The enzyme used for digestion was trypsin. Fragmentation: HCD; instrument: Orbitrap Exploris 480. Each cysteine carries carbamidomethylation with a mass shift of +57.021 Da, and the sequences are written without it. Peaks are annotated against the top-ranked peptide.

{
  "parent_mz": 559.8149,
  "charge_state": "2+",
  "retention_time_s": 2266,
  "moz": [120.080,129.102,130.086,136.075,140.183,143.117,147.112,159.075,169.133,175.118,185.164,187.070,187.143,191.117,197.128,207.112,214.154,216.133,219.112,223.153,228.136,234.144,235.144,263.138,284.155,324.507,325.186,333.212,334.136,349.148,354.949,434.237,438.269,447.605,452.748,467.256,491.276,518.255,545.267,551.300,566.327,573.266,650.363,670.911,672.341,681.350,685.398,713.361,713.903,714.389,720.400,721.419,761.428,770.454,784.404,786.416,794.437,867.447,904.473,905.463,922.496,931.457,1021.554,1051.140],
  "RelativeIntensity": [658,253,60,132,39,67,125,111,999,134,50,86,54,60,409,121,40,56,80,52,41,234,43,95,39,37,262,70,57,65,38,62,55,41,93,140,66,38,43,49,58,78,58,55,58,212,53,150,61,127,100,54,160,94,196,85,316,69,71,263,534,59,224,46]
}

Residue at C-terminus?
Residue: lysine (K).

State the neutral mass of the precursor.
1117.615 Da, i.e. (m/z − 1.00728) × 2.

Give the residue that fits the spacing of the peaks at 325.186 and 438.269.
gap=113.083; residue=leucine or isoleucine (L/I); residue mass=113.084

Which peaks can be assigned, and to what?
y1 +K at 147.11 | y2 +S at 234.14 | y3 +V at 333.21 | y6 +SNF at 681.35 | y7 +L at 794.44 | y8 +Q at 922.50 | y9 +V at 1021.55 | b2 +PV at 197.13 | b3 +Q at 325.19 | b4 +L at 438.27 | b7 +SNF at 786.42 | y1-H2O at 129.10 | y1-NH3 at 130.09 | y2-H2O at 216.13 | y8-NH3 at 905.46 | y8-H2O²⁺ at 452.75 | a2 at 169.13 | p-NH3²⁺ at 551.30 | SNF internal at 349.15 | immonium F at 120.08

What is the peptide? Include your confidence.
PVQLSNFVSK (secure)